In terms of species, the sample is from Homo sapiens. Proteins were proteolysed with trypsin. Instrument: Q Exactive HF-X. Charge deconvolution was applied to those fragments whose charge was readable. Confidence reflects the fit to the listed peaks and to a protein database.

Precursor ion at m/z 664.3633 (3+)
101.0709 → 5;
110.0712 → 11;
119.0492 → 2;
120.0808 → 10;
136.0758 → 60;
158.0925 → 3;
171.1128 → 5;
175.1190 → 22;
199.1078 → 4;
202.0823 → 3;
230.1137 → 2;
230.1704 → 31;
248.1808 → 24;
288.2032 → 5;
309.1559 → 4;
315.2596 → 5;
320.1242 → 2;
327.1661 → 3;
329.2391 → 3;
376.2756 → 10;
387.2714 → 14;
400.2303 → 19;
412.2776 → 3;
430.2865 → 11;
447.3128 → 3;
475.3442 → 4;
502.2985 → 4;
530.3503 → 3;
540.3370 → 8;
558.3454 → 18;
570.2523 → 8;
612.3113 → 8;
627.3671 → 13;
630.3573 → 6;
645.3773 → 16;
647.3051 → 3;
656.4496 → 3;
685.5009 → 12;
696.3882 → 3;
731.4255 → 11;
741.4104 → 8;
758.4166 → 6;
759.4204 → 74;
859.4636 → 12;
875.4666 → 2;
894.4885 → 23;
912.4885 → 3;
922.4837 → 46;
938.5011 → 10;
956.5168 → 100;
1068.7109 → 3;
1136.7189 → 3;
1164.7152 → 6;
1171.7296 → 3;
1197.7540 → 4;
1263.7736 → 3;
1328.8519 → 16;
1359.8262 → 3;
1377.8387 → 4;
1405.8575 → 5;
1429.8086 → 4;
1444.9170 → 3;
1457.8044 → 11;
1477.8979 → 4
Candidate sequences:
- [TMT6plex]-ISQSNYIPTQQDVLR (prob. 0.99)
Modified residues: a TMT 6/10/11-plex tag on the N-terminus
Elemental formula: C84[13C]4H144N23[15N]O28
Explained intensity: 74%
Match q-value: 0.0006
Organism: Homo sapiens
Precursor neutral mass: 1990.068 Da
Residues whose order the peaks leave open: I1-S2
Annotation: y(1)+ = 175.1190 | y(2)+ = 288.2032 | y(3)+ = 387.2714 | y(4)+ = 502.2985 | y(5)+ = 630.3573 | y(6)+ = 758.4166 | y(7)+ = 859.4636 | y(8)+ = 956.5168 | b(2)+ = 430.2865 | b(3)+ = 558.3454 | b(4)+ = 645.3773 | b(5)+ = 759.4204 | b(6)+ = 922.4837 | y(1)-NH3+ = 158.0925 | y(8)-H2O+ = 938.5011 | b(2)-H2O+ = 412.2776 | b(3)-H2O+ = 540.3370 | b(4)-H2O+ = 627.3671 | b(5)-H2O+ = 741.4104 | a(1)+ = 315.2596 | a(3)+ = 530.3503 | a(5)+ = 731.4255 | a(6)+ = 894.4885 | PT-CO internal = 171.1128 | PT internal = 199.1078 | SN internal = 202.0823 | TQ internal = 230.1137 | PTQ-H2O internal = 309.1559 | PTQ internal = 327.1661 | PTQQD internal = 570.2523 | imm(Q) = 101.0709 | imm(Y) = 136.0758 | tag ion = 230.1704